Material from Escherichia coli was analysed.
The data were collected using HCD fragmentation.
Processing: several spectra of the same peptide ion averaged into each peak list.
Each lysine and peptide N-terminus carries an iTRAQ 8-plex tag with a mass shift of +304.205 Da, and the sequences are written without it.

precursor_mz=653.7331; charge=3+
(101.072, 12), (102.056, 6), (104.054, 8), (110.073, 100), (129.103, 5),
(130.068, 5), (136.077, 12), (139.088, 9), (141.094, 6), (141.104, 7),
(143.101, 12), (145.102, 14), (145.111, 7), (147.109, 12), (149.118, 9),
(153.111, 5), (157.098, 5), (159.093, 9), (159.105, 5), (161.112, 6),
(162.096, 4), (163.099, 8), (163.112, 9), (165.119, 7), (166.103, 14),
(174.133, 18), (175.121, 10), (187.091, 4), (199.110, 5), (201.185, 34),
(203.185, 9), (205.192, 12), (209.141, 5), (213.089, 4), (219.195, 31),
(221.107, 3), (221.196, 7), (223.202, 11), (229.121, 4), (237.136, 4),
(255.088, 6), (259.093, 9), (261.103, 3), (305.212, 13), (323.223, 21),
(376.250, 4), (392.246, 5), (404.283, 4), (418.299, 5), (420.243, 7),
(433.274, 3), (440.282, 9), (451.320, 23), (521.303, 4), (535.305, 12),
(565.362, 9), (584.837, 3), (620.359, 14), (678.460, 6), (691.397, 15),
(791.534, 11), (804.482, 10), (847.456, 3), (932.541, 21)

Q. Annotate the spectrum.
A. y1+ +K 451.320, y2+ +N 565.362, y4+ +LI 791.534, b1+ +S 392.246, b3+ +ID 620.359, b4+ +A 691.397, b5+ +L 804.482, b6+ +Q 932.541, b7++ +H 535.305, b8++ +V 584.837, internal-VLIN 440.282, Q immonium 101.072, H immonium 110.073, intact tag 305.212

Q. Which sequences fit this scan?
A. SIDALQHVLINK
Confidence: firm

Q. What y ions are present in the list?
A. y1, y2 and y4.

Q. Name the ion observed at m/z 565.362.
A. Identity of m/z 565.362: y2+ - the last 2 residues (NK), charge 1+.